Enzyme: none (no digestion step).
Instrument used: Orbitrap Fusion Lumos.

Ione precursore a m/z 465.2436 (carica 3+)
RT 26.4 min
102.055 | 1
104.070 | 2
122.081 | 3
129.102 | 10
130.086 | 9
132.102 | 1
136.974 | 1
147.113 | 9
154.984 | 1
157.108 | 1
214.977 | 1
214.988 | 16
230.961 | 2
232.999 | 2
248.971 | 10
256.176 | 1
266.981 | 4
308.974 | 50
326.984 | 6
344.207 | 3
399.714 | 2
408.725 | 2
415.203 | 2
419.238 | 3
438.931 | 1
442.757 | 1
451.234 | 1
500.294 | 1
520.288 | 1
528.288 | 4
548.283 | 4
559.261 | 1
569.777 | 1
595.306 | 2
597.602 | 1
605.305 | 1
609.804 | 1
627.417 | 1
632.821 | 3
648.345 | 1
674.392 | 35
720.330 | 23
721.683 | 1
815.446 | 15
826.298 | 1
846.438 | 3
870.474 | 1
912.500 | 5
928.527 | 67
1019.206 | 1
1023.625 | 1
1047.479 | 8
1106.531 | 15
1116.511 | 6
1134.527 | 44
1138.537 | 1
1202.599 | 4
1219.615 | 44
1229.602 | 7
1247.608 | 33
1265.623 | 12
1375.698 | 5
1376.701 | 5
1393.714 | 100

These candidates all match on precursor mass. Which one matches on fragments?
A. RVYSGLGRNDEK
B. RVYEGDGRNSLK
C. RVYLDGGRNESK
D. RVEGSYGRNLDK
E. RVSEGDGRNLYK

It is B, RVYEGDGRNSLK. b and y ions matched to peaks: 6 for A, 12 for B, 6 for C, 5 for D and 5 for E.

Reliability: near certain, 99%
Identified fragments: 102.055 -> imm(E), 129.102 -> y1-H2O, 130.086 -> y1-NH3, 147.113 -> y1, 256.176 -> b2, 415.203 -> GRNS internal, 419.238 -> b3, 520.288 -> a4, 548.283 -> b4, 559.261 -> b10-NH3^2, 569.777 -> y10^2, 605.305 -> b5, 674.392 -> y6, 720.330 -> b6, 846.438 -> y8, 1106.531 -> a10, 1116.511 -> b10-H2O, 1134.527 -> b10, 1138.537 -> y10, 1219.615 -> y11-H2O, 1229.602 -> b11-H2O, 1247.608 -> b11, 1393.714 -> prec